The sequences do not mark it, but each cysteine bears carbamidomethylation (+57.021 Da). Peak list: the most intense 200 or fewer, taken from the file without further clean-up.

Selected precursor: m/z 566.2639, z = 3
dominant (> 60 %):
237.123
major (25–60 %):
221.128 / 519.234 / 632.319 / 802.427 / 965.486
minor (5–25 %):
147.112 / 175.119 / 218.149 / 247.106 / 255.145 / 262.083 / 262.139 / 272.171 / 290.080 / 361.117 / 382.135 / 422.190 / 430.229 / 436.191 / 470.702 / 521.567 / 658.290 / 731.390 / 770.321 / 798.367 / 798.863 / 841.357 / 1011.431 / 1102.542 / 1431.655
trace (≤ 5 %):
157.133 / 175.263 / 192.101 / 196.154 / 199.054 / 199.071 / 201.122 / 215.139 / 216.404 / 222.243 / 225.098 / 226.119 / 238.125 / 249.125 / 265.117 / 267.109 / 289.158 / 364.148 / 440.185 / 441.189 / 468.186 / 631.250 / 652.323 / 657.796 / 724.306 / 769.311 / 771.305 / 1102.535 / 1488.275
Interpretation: TYDNTHYAVISCPR 99%
PTMs: only the fixed ones
Elemental formula: C73H109N21O24S
Precursor mass error: +1.4 ppm
Share of listed intensity explained: 53%
Backbone bonds with an ion: 10 of 13
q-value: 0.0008
From protein: Candidate secreted effector protein (y62h9a.3, Q9XWT5)
Protein positions: 125-138
Protein's organism: Caenorhabditis elegans
Peak identities:
y1+ 175.119
int. IS 201.122
a2+ 237.123
a2+ iso1 238.125
b2-H2O+ 247.106
y2-NH3+ 255.145
b2+ 265.117
y2+ 272.171
int. DNTH 468.186
y4+ 519.234
y5+ 632.319
y6+ 731.390
y13++ 798.367
y13++ iso1 798.863
y7+ 802.427
y8+ 965.486
y9+ 1102.542

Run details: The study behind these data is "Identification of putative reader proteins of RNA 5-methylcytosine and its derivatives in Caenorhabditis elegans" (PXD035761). This sample is of Caenorhabditis elegans origin. Conditions of this sample: material: whole worm lysate, RNA bait pulldown; time: gravid adult; medium: NGM plates with E. coli HB101. Digest: trypsin. Tandem mass spectra were obtained on Q Exactive. The software merged each recognised isotope cluster into one peak at charge 1.